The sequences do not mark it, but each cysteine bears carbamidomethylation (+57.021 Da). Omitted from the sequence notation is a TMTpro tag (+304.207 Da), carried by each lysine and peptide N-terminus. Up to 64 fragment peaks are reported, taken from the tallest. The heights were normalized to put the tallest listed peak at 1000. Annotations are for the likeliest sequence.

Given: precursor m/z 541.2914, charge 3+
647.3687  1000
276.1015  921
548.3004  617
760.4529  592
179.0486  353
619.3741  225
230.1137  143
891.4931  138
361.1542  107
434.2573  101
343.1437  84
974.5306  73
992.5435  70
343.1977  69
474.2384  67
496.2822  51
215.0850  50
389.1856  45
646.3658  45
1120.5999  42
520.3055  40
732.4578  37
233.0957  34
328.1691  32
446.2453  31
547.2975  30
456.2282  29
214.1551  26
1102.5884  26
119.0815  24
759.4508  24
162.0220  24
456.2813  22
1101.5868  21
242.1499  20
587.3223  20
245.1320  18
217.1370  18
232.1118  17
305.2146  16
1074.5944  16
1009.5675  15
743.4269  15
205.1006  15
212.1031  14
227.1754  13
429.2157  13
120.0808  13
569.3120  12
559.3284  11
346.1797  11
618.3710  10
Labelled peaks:
y1: 179.0486
y2: 276.1015
y3: 389.1856
b1: 434.2573
b2: 548.3004
b3: 647.3687
b4: 760.4529
b5: 891.4931
b6: 992.5435
b7: 1120.5999
b4-NH3: 743.4269
b6-H2O: 974.5306
b7-H2O: 1102.5884
a2: 520.3055
a3: 619.3741
a4: 732.4578
int. MT-CO: 205.1006
int. TQ-H2O: 212.1031
int. QI-CO: 214.1551
int. MT-H2O: 215.0850
int. IM-CO: 217.1370
int. IL: 227.1754
int. TQ: 230.1137
int. MT: 233.0957
int. QI: 242.1499
int. IM: 245.1320
int. IMT-H2O: 328.1691
int. MTQ-H2O: 343.1437
int. TQI: 343.1977
int. IMT: 346.1797
int. MTQ: 361.1542
int. TQIL: 456.2813
int. IMTQ: 474.2384
intact tag: 305.2146
Top hit: ENVIMTQILPC
Conf.: high
Alternatives: none
PTMs: only the fixed ones | Chemical formula: C64[13C]7H121N15[15N]2O21S2 | Calculated monoisotopic mass: 1620.8540 Da | Error: -1.0 ppm | Taxon: Rattus norvegicus | Cleavage: one end was not made by the enzyme | Order taken from the database: none

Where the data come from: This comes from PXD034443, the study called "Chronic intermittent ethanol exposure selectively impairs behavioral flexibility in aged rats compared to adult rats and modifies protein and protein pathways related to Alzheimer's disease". Source organism: Rattus norvegicus. Sample conditions: material: hippocampus; time: young adult (8 weeks old at start); tmt mix: ethanol gavage and water gavage rats; fraction: 3. Proteins were subjected to digestion with trypsin. The measurements were made on Q Exactive HF.